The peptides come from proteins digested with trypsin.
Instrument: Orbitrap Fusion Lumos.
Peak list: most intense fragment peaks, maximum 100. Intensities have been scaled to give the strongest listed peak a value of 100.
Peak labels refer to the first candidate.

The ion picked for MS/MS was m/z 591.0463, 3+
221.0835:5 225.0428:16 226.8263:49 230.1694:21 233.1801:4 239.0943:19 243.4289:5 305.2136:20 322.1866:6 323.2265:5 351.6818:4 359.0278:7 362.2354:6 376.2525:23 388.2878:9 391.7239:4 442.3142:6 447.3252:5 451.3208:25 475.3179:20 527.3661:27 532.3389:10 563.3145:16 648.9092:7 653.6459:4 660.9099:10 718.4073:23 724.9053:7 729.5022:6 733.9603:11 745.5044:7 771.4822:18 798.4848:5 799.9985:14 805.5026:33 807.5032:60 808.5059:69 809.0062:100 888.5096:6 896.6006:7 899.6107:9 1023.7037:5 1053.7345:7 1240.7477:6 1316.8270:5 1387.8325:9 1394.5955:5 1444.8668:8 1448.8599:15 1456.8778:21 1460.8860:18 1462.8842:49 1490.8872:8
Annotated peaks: y1 +K[TMTpro] = 451.3208; y2²⁺ +K[TMTpro] = 442.3142; y4 +GL = 1053.7345; y4²⁺ = 527.3661; y6²⁺ +QD = 648.9092; b1 +[TMTpro]-A = 376.2525; b2 +V = 475.3179; b4 +QD = 718.4073; b6 +GL = 888.5096; b7²⁺ +K[TMTpro] = 660.9099; a2 = 447.3252; intact tag = 305.2136
First choice: [TMTpro]-AVQDGLK[TMTpro]K[TMTpro]
Assignment confidence: very strong
Modified residues: a TMTpro tag on the N-terminus, a TMTpro tag on K7 and a TMTpro tag on K8
Formula: C61[13C]21H142N14[15N]6O21
Mass error: -0.8 ppm
Explained intensity: 21%
Order not shown by the fragments: Q3-D4, G5-L6